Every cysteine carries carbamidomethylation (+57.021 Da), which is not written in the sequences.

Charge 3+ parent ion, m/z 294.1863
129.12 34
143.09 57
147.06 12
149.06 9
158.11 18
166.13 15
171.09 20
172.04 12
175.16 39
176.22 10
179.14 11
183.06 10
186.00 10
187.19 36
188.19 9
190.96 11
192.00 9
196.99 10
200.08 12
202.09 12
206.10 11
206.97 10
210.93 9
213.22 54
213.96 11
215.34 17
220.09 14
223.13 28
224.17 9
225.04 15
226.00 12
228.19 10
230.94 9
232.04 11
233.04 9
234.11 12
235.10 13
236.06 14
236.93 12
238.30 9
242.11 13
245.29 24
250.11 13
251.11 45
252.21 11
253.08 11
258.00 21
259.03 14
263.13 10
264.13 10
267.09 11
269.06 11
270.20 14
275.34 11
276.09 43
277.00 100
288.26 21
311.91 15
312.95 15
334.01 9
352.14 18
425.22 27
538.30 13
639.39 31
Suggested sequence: AAVTLHLR, probability 80%; else KIVDHIR, probability 15%
Fragment matches for the first candidate: 175.16 y1, 288.26 y2, 425.22 y3, 213.22 y3(2+), 538.30 y4, 639.39 y5, 143.09 b2, 242.11 b3, 158.11 y1-17

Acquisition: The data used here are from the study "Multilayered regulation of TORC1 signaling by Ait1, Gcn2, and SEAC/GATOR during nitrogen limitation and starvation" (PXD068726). The sample was obtained from Saccharomyces cerevisiae. The study examines how the TORC1 regulators Ait1, Gcn2 and SEAC/GATOR tune TORC1 signalling in budding yeast as cells shift from glutamine to proline medium and then to complete nitrogen starvation. Phosphoproteomics, with total protein measured from the enrichment flow-through, is compared across mutant strains and nitrogen conditions. Proteins were subjected to digestion with trypsin. For these measurements the instrument was Orbitrap Fusion Lumos. MS2 resolution: low (0.5 m/z tolerance).